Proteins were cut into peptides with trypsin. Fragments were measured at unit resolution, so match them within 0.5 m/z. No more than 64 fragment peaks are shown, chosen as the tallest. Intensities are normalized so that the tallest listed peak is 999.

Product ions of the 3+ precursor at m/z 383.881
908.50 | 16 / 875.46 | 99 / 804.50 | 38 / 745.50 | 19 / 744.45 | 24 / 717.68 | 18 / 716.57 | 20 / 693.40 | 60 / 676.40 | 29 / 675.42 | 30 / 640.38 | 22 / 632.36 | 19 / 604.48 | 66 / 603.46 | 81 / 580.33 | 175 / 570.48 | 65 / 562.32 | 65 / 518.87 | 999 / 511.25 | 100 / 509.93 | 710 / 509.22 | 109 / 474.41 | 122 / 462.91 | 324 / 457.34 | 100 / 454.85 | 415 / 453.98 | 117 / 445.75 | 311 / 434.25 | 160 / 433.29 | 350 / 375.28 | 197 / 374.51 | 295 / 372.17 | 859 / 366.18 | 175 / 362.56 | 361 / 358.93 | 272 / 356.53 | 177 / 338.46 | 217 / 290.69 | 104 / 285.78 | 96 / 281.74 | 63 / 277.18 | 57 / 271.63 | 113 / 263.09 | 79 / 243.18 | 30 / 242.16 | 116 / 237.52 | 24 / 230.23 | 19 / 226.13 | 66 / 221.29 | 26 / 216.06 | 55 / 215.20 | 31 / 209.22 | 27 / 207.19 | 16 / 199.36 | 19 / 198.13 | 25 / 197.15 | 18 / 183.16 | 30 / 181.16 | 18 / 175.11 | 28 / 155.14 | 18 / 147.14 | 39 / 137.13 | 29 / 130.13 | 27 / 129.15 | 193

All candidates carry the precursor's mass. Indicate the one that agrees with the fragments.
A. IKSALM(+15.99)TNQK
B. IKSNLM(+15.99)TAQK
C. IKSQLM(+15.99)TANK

C

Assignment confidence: 0.98
Interpreted peaks: 129.15 y(1)-H2O, 147.14 y(1), 242.16 b(2), 285.78 b(5)++, 290.69 y(5)++, 338.46 y(6)-H2O++, 433.29 y(4), 454.85 y(8)++, 457.34 b(4), 509.93 y(9)-H2O++, 518.87 y(9)++, 562.32 y(5)-H2O, 570.48 b(5), 580.33 y(5), 675.42 y(6)-H2O, 693.40 y(6), 908.50 y(8)